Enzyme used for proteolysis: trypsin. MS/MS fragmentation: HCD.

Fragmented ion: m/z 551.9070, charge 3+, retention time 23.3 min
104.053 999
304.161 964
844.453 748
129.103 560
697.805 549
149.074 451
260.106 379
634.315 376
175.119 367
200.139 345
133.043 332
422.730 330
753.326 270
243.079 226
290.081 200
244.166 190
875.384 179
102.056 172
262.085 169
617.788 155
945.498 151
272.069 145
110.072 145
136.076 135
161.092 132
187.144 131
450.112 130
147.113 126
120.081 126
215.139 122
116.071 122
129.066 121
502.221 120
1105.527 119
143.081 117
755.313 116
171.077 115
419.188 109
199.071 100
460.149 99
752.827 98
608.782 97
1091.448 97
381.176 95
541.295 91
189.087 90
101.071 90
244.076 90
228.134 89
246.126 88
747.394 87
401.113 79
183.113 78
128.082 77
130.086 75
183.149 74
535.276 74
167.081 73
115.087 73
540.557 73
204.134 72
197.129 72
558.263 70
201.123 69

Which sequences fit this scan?
MQC(+57.02)EC(+57.02)TPLSKDER
Confidence: 99%

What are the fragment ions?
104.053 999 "Imm-M"
304.161 964 "y2"
844.453 748 "y7"
129.103 560 "?"
697.805 549 "y11^2"
149.074 451 "?"
260.106 379 "b2"
634.315 376 "y5"
175.119 367 "y1"
200.139 345 "?"
133.043 332 "Imm-C(cam)"
422.730 330 "y7^2"
753.326 270 "y12-NH3^2"
243.079 226 "b2-NH3"
290.081 200 "internal C(+57.02)E"
244.166 190 "?"
875.384 179 "?"
102.056 172 "Imm-E"
262.085 169 "internal C(+57.02)T"
617.788 155 "y10^2"
945.498 151 "y8"
272.069 145 "internal C(+57.02)E-H2O"
110.072 145 "?"
136.076 135 "?"
161.092 132 "?"
187.144 131 "?"
450.112 130 "internal C(+57.02)EC(+57.02)"
147.113 126 "?"
120.081 126 "?"
215.139 122 "?"
116.071 122 "?"
129.066 121 "?"
502.221 120 "?"
1105.527 119 "y9"
143.081 117 "?"
755.313 116 "?"
171.077 115 "?"
419.188 109 "y3"
199.071 100 "?"
460.149 99 "?"
752.827 98 "y12-H2O^2"
608.782 97 "y10-H2O^2"
1091.448 97 "?"
381.176 95 "?"
541.295 91 "internal PLSKD"
189.087 90 "?"
101.071 90 "Imm-Q"
244.076 90 "internal C(+57.02)T-H2O"
228.134 89 "?"
246.126 88 "?"
747.394 87 "y6"
401.113 79 "?"
183.113 78 "internal LS-H2O"
128.082 77 "?"
130.086 75 "?"
183.149 74 "?"
535.276 74 "?"
167.081 73 "?"
115.087 73 "?"
540.557 73 "?"
204.134 72 "?"
197.129 72 "?"
558.263 70 "?"
201.123 69 "internal LS"

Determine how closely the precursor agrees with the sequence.
With a calculated m/z of 551.9058, the error comes to +2.1 ppm.

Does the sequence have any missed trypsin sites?
1, C-terminal to K10.

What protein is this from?
Histone-lysine N-methyltransferase SETD2 (SETD2, Q9BYW2), residues 1497 to 1509.

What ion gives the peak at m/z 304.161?
The ion at m/z 304.161 is y2, corresponding to the last 2 residues (ER), charge 1+.